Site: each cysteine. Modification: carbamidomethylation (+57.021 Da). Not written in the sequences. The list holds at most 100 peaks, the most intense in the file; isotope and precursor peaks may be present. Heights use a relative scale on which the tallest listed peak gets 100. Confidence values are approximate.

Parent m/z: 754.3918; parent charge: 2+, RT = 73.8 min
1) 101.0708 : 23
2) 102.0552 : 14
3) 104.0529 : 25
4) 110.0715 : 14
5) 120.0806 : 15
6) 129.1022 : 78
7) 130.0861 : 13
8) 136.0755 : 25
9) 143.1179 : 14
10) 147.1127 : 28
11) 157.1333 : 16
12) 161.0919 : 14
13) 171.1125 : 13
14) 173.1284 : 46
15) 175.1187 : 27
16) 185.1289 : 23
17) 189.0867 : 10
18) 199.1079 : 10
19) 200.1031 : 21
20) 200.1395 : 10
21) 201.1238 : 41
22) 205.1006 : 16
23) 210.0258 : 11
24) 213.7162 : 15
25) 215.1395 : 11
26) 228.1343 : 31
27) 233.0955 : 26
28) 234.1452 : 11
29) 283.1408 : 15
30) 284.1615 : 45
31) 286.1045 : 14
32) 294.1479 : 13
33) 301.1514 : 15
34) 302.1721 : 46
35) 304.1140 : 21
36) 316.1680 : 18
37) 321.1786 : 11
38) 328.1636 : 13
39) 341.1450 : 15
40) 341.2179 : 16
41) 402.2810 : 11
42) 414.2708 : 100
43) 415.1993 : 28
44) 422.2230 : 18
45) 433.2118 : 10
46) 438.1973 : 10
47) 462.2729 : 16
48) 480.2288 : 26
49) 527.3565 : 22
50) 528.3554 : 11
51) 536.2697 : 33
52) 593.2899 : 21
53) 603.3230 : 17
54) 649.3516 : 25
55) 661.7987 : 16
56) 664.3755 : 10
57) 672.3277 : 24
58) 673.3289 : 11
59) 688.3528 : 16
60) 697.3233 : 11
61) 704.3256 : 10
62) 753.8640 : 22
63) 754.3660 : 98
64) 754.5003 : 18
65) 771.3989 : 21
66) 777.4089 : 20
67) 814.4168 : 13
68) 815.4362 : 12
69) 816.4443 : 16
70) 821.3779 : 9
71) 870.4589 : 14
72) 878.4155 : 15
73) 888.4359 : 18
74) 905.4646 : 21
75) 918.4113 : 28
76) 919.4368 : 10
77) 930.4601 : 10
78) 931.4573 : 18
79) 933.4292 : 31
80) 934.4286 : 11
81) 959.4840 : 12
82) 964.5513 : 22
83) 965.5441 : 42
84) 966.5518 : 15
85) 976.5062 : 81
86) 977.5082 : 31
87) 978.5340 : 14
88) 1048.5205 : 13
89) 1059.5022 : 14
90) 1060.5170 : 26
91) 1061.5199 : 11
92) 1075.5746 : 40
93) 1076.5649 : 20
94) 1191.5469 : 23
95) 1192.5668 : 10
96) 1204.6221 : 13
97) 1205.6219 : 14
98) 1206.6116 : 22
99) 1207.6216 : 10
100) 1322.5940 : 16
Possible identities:
- SLTMVAQQINTSSK - secure
Chemical formula: C62H110N18O23S | Calculated monoisotopic mass: 1506.7712 Da | Mass error: -1.4 ppm | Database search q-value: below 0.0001 | Source protein: Dynein regulatory complex protein 10 (DPMN_006841, A0A9D4MVC8) | Neutral mass: 1506.769 Da | Order not shown by the fragments: S1-L2
What each peak is: 101.0708: immonium Q | 104.0529: immonium M | 129.1022: y1-18 | 130.0861: y1-17 | 147.1127: y1 | 173.1284: a2 | 201.1238: b2 | 234.1452: y2 | 284.1615: b3-18 | 302.1721: b3 | 321.1786: y3 | 328.1636: AQQ internal | 415.1993: b4-18 | 422.2230: y4 | 433.2118: b4 | 536.2697: y5 | 603.3230: b6 | 649.3516: y6 | 777.4089: y7 | 888.4359: y8-17 | 905.4646: y8 | 959.4840: y9-17 | 976.5062: y9 | 977.5082: y9 13C | 1075.5746: y10 | 1206.6116: y11 | 1207.6216: y11 13C

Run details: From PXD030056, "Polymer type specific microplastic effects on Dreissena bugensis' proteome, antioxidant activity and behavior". Sample organism: Dreissena rostriformis bugensis. Experimental condition: material: digestive gland. The peptides come from proteins digested with trypsin. Data were collected on Q Exactive HF-X.